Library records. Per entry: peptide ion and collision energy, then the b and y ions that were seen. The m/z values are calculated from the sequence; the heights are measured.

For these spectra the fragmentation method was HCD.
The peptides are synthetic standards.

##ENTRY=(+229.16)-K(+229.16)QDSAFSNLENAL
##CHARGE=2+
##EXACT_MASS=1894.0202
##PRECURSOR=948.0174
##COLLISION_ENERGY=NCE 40
mz, height, label
132.1019, 6.0, y1
203.1390, 7.1, y2
568.3292, 53.6, b6^2
587.4281, 20.2, b1
611.8452, 51.2, b7^2
668.8667, 100.0, b8^2
715.4867, 6.0, b2
725.4088, 9.5, b9^2
789.9301, 6.0, b10^2
830.5136, 31.0, b3
846.9515, 2.4, b11^2
917.5457, 13.1, b4
988.5828, 14.3, b5
1135.6511, 7.1, b6
1222.6832, 2.4, b7
1336.7262, 9.5, b8
END

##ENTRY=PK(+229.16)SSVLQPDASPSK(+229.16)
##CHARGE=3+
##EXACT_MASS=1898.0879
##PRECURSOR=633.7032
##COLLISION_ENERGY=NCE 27
mz, height, label
271.6786, 3.9, b3^2
280.6839, 21.6, y3^2
315.1946, 7.8, b4^2
324.1999, 5.9, y4^2
364.7289, 15.7, b5^2
376.2757, 11.8, y1
421.2709, 19.6, b6^2
455.3179, 7.8, b2
463.3078, 9.8, y2
465.7583, 68.6, y7^2
485.3002, 60.8, b7^2
529.7876, 3.9, y8^2
533.8265, 3.9, b8^2
542.3500, 7.8, b3
560.3605, 100.0, y3
591.3400, 5.9, b9^2
626.8586, 11.8, b10^2
629.3820, 9.8, b4
647.3926, 33.3, y4
670.3746, 13.7, b11^2
679.3799, 2.0, y11^2
718.4297, 19.6, y5
728.4504, 21.6, b5
833.4566, 7.8, y6
841.5345, 21.6, b6
930.5094, 82.4, y7
969.5930, 41.2, b7
1058.5680, 2.0, y8
END

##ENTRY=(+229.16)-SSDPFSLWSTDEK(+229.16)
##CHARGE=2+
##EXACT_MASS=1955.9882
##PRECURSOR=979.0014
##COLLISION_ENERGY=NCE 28
mz, height, label
317.2022, 3.0, b1
376.2757, 8.0, y1
404.2343, 3.0, b2
505.3183, 28.0, y2
519.2612, 100.0, b3
620.3453, 4.0, y3
721.3929, 3.0, y4
763.3824, 4.0, b5
808.4250, 9.0, y5
850.4144, 4.0, b6
963.4985, 7.0, b7
994.5043, 8.0, y6
1107.5884, 3.0, y7
1149.5778, 3.0, b8
1438.7416, 18.0, y10
1452.6844, 4.0, b11
END